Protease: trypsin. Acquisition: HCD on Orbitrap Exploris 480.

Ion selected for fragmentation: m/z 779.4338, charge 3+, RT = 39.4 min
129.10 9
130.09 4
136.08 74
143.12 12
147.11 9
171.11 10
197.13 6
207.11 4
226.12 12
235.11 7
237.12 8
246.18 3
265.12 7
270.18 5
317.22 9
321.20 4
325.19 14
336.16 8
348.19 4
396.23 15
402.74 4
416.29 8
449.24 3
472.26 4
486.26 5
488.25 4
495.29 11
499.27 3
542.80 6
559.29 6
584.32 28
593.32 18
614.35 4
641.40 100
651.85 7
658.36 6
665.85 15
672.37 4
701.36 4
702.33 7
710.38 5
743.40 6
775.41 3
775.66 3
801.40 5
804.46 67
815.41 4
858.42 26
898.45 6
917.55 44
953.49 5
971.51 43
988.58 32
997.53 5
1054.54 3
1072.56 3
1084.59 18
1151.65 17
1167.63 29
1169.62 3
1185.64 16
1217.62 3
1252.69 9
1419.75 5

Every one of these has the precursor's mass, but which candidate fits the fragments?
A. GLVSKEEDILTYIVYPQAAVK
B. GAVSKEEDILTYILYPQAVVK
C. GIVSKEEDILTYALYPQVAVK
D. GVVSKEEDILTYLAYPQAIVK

Answer: C (GIVSKEEDILTYALYPQVAVK). How many b and y ions match? 17 for A, 10 for B, 25 for C and 4 for D.

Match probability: 99%
Interpreted peaks: 129.10: y(1)-H2O+ | 130.09: y(1)-NH3+ | 136.08: immonium Y | 143.12: a(2)+ | 147.11: y(1)+ | 171.11: b(2)+ | 207.11: int YA-CO | 226.12: int PQ | 235.11: int YA | 237.12: int TY-CO | 246.18: y(2)+ | 265.12: int TY | 270.18: b(3)+ | 317.22: y(3)+ | 321.20: y(6)++ | 325.19: int PQV | 336.16: int TYA | 348.19: int YAL | 396.23: int PQVA | 402.74: y(7)++ | 416.29: y(4)+ | 449.24: int LTYA | 486.26: b(9)++ | 488.25: int YPQV | 495.29: int PQVAV | 542.80: b(10)++ | 584.32: b(11)-H2O++ | 593.32: b(11)++ | 614.35: b(6)+ | 641.40: y(6)+ | 665.85: b(12)-H2O++ | 710.38: b(13)++ | 743.40: b(7)+ | 804.46: y(7)+ | 858.42: b(8)+ | 917.55: y(8)+ | 953.49: b(9)-H2O+ | 971.51: b(9)+ | 988.58: y(9)+ | 1084.59: b(10)+ | 1151.65: y(10)+ | 1167.63: b(11)-H2O+ | 1185.64: b(11)+ | 1252.69: y(11)+ | 1419.75: b(13)+